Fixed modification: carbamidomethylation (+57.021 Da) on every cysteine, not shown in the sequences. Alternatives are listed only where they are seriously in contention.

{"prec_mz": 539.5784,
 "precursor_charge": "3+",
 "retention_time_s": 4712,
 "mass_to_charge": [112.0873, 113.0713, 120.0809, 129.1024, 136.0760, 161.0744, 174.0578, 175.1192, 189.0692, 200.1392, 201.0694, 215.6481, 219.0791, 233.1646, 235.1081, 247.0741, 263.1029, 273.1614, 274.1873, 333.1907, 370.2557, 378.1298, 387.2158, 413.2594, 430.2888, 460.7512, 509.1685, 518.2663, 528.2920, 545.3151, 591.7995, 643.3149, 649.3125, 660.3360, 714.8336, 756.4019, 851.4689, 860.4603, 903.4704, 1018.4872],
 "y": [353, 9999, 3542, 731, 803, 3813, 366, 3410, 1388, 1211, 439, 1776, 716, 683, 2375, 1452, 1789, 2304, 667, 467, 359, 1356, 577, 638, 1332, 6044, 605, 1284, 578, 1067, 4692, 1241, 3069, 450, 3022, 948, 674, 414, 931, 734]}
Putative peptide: GMMDFDFLDDVRR (confidence 99%)
Formula: C69H105N19O22S2
Theoretical neutral mass: 1615.7123 Da
Mass error: +0.7 ppm
Cleavages seen: 10 of 12
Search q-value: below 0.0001
Organism: Dreissena polymorpha
Precursor neutral mass: 1615.713 Da
Ion assignments: 112.09 is immonium R-NH3, 120.08 is immonium F, 161.07 is a2, 175.12 is y1, 189.07 is b2, 215.65 is y3^2, 219.08 is int. MD-CO, 235.11 is int. DF-CO, 247.07 is int. MD, 263.10 is int. DF, 273.16 is y4^2, 378.13 is int. DFD, 387.22 is y6^2, 413.26 is y3-NH3, 430.29 is y3, 460.75 is y7^2, 509.17 is int. MDFD, 518.27 is y8^2, 528.29 is y4-NH3, 545.32 is y4, 591.80 is y9^2, 643.31 is y5-NH3, 649.31 is y10^2, 660.34 is y5, 714.83 is y11^2, 756.40 is y6-NH3, 903.47 is y7-NH3, 1018.49 is y8-NH3

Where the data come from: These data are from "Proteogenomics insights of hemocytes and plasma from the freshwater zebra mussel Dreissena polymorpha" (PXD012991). Sample species: Dreissena polymorpha. The enzyme used for digestion was trypsin. The instrument used was Q Exactive.